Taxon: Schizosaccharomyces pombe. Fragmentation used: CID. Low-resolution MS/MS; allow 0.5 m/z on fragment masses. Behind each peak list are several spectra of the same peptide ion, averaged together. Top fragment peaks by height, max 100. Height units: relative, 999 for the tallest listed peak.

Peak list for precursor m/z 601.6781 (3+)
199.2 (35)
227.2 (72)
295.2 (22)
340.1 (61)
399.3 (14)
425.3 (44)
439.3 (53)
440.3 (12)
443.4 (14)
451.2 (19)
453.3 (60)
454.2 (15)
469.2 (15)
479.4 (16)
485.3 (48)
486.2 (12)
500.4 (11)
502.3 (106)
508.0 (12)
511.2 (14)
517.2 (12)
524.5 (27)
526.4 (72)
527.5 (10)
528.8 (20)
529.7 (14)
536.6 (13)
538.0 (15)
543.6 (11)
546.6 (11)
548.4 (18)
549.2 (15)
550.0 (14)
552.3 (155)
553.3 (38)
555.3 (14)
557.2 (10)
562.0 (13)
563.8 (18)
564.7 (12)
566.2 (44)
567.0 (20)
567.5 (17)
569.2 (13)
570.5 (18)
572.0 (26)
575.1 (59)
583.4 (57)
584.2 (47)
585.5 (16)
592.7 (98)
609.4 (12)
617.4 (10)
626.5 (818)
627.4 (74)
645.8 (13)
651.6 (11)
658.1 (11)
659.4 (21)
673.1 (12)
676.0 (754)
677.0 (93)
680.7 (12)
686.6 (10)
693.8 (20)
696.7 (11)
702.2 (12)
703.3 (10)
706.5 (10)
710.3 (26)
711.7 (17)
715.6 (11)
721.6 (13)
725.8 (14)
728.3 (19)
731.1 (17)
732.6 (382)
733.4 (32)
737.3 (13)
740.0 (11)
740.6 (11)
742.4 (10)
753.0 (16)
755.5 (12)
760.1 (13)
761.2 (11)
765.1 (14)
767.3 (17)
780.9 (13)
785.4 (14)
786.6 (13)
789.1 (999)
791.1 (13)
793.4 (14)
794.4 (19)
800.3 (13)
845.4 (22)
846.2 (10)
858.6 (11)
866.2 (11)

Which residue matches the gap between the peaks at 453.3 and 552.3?
The two peaks differ by 99.0; this matches valine (V), residue mass 99.1.

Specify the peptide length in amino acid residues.
17 residues.

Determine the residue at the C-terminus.
The residue is lysine (K).

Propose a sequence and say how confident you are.
LLLIVGPC[Carbamidomethyl]SLHDPVAAK (very strong, 99%)

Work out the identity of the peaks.
| m/z | ion |
|---|---|
| 485.3 | y5 |
| 626.5 | y12++ |
| 676.0 | y13++ |
| 732.6 | y14++ |
| 789.1 | y15++ |
| 845.4 | y16++ |
| 227.2 | b2 |
| 340.1 | b3 |
| 453.3 | b4 |
| 552.3 | b5 |
| 199.2 | a2 |
| 454.2 | b4 isotope |
| 486.2 | y5 isotope |
| 553.3 | b5 isotope |

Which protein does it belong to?
Putative phospho-2-dehydro-3-deoxyheptonate aldolase (SPAC24H6.10c, Q09755), residues 68 to 84.

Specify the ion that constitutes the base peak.
m/z 789.1 is assigned as y15++, that is, the last 15 residues (LIVGPCSLHDPVAAK), charge 2+.

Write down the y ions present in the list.
y5, y12, y13, y14, y15 and y16.

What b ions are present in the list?
b2, b3, b4 and b5.